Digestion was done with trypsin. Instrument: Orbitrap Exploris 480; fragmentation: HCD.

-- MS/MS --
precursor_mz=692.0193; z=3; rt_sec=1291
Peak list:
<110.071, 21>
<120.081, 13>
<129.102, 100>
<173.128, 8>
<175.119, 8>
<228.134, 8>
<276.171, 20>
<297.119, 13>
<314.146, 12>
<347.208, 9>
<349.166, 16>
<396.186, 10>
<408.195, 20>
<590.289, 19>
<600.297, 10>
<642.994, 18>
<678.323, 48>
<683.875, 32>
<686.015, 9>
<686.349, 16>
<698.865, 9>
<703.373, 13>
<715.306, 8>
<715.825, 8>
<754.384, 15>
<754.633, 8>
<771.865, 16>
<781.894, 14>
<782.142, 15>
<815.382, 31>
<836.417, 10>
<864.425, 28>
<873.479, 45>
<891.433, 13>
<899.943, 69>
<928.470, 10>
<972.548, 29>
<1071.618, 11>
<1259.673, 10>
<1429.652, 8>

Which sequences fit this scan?
#1 FKAGKINEEELHSLEC[+71.0371]R [0.90]

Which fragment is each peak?
| m/z | ion |
|---|---|
| 110.071 | immonium H |
| 120.081 | immonium F |
| 175.119 | y(1)+ |
| 228.134 | int. IN |
| 276.171 | b(2)+ |
| 347.208 | b(3)+ |
| 349.166 | y(2)+ |
| 408.195 | y(6)++ |
| 600.297 | y(15)+++ |
| 642.994 | y(16)+++ |
| 678.323 | y(5)+ |
| 686.015 | precursor-H2O+++ |
| 686.349 | precursor-NH3+++ |
| 698.865 | b(12)++ |
| 771.865 | y(12)++ |
| 815.382 | y(6)+ |
| 864.425 | y(14)++ |
| 891.433 | y(15)-NH3++ |
| 899.943 | y(15)++ |
| 928.470 | y(7)+ |
| 1259.673 | b(11)+ |
| 1429.652 | y(11)+ |